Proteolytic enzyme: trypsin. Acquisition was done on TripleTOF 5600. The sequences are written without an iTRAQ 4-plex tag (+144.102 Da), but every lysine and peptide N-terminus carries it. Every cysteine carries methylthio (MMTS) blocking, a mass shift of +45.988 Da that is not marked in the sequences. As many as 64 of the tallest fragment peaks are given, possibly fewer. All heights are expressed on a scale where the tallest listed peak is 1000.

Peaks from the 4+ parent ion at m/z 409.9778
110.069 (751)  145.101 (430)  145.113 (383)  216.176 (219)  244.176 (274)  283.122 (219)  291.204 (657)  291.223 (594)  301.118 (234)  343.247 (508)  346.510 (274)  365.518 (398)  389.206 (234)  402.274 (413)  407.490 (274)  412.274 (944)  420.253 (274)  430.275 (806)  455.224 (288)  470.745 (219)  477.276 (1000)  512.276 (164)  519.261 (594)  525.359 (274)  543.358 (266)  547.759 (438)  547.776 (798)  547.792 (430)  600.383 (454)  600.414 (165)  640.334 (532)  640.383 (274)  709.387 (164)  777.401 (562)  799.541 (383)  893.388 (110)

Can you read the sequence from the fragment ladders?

The precursor appears at m/z 409.9778 with charge 4+; its neutral mass is 1635.882 Da.

y ions read from the C-terminal end; the starting point is water plus a proton (19.018):
y2 420.253: +401.235 = a gap consistent with E + K(+144.10)
y3 477.276: +57.023 = G
y4 640.334: +163.058 = Y
y5 777.401: +137.067 = H
MH+ exceeds the last y ion by 859.49, corresponding to unidentified residues

Series: b; read from: N-terminus; start: a proton (1.007):
b1 244.176: +243.169 = V with the terminal +144.10
b2 343.247: +99.071 = V
b3 430.275: +87.028 = S
b4 543.358: +113.083 = L/I
b5 600.383: +57.025 = G

b 600.383 plus y 777.401 differs from the neutral mass plus two protons by 260.11 = a gap consistent with L/I + M(+15.99), or P + Y

So far the sequence reads VVSLG{260.11}HYG{401.235}, with masses in place of the unread parts. L is written for L/I.

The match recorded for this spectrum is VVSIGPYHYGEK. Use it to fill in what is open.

- PY: calculated 260.116, observed 260.11
- EK[iTRAQ4plex]: calculated 401.240, observed 401.235
Its calculated mass is 1635.886 Da, and the precursor gives 1635.882.

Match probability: 0.99
Fragment annotation: 110.069 imm H | 244.176 b1 | 343.247 b2 | 346.510 y7³⁺ | 365.518 y8³⁺ | 389.206 y5²⁺ | 412.274 b3-H2O | 420.253 y2 | 430.275 b3 | 470.745 y6²⁺ | 477.276 y3 | 519.261 y7²⁺ | 525.359 b4-H2O | 543.358 b4 | 547.776 y8²⁺ | 600.383 b5 | 640.334 y4 | 777.401 y5